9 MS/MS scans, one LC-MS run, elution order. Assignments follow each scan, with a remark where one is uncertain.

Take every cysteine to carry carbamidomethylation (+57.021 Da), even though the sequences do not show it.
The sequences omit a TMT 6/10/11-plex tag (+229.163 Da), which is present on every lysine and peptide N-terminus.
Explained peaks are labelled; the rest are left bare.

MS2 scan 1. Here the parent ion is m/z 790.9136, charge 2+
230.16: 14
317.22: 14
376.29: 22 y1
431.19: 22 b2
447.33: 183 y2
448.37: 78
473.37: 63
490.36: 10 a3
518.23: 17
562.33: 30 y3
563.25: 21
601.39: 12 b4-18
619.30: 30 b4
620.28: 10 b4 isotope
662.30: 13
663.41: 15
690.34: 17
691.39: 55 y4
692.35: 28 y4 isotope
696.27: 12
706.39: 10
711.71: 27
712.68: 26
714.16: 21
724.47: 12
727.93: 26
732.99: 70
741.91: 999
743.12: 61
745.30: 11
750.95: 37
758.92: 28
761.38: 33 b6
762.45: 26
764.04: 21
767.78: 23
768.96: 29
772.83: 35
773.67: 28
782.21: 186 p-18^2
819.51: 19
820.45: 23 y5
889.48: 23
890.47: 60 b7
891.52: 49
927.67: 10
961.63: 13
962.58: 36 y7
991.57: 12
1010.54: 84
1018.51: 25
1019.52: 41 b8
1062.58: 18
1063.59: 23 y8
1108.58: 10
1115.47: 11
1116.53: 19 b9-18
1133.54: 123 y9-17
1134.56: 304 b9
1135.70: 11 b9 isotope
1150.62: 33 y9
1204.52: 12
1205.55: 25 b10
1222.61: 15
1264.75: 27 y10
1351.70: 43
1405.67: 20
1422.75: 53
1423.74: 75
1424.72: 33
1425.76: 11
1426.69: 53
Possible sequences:
1. SNSTAAQ[Deamidated]EDAK [highly likely]
Error: +2.0 ppm | Explained intensity: 36% | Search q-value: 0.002 | Order not shown by the fragments: none

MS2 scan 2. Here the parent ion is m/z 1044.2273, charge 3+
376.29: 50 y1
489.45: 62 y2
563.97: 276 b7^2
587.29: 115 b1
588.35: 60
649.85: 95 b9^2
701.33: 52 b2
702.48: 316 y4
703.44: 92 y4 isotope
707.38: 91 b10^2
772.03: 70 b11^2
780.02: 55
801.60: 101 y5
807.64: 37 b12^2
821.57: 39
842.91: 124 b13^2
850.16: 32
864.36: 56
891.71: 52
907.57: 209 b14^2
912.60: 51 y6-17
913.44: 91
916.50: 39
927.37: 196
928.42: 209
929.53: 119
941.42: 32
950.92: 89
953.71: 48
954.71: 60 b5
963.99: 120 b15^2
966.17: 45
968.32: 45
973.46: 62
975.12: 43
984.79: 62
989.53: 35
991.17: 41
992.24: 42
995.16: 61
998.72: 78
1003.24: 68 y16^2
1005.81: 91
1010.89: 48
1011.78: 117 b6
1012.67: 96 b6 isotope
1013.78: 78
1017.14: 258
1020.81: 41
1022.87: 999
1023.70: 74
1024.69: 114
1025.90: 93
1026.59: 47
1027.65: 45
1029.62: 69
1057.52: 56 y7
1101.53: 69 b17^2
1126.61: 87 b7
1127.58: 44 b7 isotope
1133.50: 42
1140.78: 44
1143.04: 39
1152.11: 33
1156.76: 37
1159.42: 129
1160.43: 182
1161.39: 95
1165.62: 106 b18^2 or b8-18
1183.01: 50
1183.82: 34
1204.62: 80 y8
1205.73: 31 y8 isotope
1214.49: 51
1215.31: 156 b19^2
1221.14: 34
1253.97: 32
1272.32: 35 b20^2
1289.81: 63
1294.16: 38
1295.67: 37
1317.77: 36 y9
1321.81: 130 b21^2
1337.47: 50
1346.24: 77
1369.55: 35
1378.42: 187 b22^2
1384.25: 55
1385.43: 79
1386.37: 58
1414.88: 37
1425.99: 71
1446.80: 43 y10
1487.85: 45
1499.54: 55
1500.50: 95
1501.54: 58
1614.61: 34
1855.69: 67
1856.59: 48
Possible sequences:
1. KNPGVGN[Deamidated]GDDEAAELM[Oxidation]QQVNVLK [highly likely]
2. KN[Deamidated]PGVGNGDDEAAELM[Oxidation]QQVNVLK [less likely]
Error: +0.5 ppm | Explained intensity: 38% | Order not shown by the fragments: P3-V5, G8-D9

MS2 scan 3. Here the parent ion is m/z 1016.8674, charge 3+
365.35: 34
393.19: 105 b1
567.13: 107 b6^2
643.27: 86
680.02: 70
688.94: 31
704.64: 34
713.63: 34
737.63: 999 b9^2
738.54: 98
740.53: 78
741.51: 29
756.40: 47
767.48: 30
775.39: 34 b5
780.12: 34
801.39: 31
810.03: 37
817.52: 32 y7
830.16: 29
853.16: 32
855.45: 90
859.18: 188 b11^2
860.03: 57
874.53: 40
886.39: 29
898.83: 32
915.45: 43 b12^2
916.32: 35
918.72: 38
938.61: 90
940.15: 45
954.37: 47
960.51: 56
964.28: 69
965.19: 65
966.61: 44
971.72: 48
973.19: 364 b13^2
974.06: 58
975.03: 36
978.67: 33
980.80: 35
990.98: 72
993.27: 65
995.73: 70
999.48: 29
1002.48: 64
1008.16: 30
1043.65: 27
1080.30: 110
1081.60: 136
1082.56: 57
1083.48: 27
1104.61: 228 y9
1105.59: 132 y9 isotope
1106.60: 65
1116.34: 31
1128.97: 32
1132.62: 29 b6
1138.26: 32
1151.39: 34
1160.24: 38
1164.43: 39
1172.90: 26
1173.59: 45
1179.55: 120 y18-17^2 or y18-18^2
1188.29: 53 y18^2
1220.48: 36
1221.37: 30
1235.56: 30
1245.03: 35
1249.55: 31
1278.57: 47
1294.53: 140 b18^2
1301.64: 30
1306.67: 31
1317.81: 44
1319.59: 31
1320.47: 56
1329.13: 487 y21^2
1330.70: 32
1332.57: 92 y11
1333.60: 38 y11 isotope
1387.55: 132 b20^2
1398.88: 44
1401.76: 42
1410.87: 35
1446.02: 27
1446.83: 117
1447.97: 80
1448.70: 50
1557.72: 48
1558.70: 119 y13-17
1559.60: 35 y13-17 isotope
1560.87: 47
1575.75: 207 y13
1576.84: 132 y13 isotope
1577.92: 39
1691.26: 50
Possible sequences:
1. YPALTKPEN[Deamidated]QDIDWTLLEGETR [almost certain]
Error: -1.8 ppm | Explained intensity: 51% | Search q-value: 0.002 | Order not shown by the fragments: P2-L4, P7-N9, Q10-D11, W14-T15, L16-E18, G19-E20, T21-R22

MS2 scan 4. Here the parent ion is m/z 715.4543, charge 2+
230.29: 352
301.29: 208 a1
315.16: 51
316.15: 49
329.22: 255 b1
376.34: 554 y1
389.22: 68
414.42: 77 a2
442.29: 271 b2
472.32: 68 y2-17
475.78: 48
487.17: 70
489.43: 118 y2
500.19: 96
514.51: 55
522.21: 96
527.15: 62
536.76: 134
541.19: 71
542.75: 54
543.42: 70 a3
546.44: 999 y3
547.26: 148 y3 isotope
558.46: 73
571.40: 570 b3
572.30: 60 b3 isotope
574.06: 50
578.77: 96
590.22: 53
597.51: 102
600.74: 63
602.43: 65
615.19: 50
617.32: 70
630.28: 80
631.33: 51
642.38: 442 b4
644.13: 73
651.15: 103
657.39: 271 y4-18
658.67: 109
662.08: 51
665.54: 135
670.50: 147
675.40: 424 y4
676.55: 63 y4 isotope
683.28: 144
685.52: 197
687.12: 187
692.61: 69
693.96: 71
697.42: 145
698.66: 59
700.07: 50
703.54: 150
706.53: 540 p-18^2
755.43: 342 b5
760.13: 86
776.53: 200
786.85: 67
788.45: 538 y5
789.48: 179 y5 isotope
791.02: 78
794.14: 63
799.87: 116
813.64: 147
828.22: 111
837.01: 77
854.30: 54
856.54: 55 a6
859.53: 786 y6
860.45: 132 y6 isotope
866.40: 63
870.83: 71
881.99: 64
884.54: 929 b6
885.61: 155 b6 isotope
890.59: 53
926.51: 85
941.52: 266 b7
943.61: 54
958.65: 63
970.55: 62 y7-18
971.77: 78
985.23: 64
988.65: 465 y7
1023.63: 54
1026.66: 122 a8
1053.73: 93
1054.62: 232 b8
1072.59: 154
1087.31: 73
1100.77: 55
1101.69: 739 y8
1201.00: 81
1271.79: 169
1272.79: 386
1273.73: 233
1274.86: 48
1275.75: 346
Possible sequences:
1. VLQ[Deamidated]ALEGLK [almost certain]
Error: -1.2 ppm | Explained intensity: 59% | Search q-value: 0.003 | Order not shown by the fragments: none

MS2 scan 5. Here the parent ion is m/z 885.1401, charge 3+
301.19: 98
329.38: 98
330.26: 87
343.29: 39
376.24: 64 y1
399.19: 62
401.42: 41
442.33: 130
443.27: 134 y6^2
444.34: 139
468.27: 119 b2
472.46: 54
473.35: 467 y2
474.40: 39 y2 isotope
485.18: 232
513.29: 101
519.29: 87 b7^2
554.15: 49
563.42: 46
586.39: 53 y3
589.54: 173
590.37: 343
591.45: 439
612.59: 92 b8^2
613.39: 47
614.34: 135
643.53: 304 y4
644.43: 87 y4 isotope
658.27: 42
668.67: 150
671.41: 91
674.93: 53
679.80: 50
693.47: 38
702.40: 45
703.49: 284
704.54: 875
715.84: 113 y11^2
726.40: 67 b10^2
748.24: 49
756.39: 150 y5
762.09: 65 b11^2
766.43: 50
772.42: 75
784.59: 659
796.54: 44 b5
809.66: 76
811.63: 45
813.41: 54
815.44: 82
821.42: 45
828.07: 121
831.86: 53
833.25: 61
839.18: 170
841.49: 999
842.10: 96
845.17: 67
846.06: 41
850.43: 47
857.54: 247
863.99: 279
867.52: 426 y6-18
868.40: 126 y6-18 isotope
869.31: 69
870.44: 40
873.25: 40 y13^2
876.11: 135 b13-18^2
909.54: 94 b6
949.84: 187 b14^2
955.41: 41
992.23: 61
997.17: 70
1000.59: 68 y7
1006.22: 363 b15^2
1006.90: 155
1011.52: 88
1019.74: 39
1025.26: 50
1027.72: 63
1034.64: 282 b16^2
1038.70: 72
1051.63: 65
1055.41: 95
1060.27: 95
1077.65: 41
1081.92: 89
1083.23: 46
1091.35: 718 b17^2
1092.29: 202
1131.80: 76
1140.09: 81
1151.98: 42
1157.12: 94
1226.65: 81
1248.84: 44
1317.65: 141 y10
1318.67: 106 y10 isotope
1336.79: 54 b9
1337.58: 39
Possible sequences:
1. HTDNVIQWLN[Deamidated]AMDEIGLPK [almost certain]
Error: -0.1 ppm | Explained intensity: 34% | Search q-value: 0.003 | Order not shown by the fragments: H1-T2, D3-V5

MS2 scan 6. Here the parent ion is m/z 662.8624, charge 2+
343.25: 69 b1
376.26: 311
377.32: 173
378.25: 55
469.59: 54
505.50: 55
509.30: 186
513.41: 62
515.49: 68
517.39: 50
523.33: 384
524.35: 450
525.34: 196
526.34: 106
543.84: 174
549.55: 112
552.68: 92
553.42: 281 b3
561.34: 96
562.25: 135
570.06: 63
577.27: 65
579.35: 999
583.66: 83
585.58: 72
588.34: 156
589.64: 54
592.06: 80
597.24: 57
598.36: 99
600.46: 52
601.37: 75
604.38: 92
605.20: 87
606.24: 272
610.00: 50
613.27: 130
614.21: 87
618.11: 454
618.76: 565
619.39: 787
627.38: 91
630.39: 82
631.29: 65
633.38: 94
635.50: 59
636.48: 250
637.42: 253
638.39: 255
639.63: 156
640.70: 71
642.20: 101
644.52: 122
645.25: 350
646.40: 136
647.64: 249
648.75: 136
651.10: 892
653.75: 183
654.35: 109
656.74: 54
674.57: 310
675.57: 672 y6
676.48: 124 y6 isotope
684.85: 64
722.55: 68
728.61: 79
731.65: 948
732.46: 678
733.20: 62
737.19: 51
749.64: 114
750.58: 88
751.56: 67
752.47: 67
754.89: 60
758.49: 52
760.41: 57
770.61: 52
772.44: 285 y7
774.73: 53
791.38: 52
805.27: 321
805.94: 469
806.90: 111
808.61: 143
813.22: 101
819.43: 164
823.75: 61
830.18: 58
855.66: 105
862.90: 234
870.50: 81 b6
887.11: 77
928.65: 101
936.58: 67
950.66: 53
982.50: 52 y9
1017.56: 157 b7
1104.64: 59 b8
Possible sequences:
1. LPLPYGFSAM [more likely than not]

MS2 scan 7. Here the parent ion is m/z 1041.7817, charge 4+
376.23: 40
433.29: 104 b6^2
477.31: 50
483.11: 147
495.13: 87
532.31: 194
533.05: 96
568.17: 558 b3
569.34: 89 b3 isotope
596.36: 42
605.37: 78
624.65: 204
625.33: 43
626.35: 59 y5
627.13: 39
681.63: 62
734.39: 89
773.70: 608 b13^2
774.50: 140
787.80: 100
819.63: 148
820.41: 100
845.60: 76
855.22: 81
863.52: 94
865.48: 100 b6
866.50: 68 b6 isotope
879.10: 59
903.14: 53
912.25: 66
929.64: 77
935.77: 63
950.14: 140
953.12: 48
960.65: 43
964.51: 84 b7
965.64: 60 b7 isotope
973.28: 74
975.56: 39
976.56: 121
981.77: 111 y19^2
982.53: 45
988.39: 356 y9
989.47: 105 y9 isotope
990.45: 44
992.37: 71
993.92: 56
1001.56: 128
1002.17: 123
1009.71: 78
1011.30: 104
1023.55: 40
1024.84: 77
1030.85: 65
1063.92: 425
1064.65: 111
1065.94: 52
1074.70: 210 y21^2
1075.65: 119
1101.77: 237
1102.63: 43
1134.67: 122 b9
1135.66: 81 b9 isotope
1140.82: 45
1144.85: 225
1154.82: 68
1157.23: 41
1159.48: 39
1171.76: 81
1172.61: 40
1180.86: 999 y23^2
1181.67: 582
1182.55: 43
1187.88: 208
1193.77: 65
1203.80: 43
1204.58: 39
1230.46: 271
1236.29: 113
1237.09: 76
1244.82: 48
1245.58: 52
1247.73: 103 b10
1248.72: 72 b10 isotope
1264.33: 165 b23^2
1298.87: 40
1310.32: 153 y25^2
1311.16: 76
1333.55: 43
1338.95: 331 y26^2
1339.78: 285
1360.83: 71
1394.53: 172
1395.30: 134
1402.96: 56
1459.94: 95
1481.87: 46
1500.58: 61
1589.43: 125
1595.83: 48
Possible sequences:
1. LPQPEAVVALLQGMQPDGEGPVAPGGWHN[Deamidated]GPHAPWAPR [more likely than not]

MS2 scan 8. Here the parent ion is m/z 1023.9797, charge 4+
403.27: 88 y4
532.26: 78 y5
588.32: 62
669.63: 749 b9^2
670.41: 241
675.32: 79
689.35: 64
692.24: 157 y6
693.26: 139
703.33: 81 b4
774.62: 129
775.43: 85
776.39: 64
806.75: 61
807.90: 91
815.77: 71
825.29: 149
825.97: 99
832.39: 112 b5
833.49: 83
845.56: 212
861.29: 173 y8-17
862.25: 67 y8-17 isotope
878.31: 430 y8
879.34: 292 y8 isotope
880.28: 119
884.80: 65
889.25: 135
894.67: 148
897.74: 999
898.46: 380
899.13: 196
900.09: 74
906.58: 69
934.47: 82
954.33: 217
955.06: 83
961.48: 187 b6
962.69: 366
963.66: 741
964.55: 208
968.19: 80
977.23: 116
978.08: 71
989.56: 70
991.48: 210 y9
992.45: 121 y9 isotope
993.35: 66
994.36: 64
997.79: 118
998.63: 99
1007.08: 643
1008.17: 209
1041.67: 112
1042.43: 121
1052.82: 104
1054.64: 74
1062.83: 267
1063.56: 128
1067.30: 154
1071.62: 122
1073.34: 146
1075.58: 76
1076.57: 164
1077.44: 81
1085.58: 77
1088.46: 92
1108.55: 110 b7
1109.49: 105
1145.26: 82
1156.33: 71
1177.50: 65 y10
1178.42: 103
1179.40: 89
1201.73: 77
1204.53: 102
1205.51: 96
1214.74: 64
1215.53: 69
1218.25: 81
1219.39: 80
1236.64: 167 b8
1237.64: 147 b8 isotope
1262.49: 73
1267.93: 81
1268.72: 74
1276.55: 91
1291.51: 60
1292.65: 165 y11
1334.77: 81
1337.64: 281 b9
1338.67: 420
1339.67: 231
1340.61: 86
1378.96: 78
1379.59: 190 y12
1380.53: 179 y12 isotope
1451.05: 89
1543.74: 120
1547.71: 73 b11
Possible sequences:
1. TVCLEEFQTPITYLSEPVDVYSDWIDACEAANQ [highly likely]
Error: +0.9 ppm | Explained intensity: 27% | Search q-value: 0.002 | Order not shown by the fragments: T1-L4, P10-I11, T12-Y21, D26-A27, A30-Q33

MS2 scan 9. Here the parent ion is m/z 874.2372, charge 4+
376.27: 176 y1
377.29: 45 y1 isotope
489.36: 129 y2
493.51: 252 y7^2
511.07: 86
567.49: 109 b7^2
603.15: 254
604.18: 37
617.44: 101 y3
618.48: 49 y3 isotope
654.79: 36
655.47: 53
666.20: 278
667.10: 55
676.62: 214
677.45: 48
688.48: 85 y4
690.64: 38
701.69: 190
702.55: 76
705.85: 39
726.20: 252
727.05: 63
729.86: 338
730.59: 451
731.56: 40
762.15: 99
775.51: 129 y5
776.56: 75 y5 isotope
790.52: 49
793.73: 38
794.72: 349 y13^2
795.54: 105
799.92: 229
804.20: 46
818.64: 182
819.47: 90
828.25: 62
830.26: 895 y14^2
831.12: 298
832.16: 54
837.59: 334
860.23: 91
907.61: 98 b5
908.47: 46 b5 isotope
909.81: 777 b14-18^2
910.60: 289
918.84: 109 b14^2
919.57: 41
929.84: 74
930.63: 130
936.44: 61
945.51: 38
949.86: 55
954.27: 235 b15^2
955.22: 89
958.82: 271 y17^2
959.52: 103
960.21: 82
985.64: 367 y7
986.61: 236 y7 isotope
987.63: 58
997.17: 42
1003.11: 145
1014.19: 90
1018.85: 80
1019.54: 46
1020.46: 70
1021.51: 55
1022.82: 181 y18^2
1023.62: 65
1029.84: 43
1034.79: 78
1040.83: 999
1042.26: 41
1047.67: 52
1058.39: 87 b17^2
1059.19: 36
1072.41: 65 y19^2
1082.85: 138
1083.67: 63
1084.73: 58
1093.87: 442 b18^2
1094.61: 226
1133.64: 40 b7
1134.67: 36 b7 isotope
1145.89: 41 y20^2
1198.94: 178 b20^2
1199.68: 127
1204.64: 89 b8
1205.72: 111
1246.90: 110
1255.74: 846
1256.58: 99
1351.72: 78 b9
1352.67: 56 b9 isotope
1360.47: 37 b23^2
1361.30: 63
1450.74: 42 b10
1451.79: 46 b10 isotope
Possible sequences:
1. EQYEQILAFVQGTVAEGAPIIPISAQLK, carrying a sodium ion in place of a proton (+21.982 Da) at an undetermined site [highly likely]

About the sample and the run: The biological material was derived from Homo sapiens. Sample conditions: fraction: 5. Proteins were cut into peptides with trypsin. Setup: Orbitrap Fusion Lumos, CID. Fragment masses are of low resolution, good to about 0.5 m/z.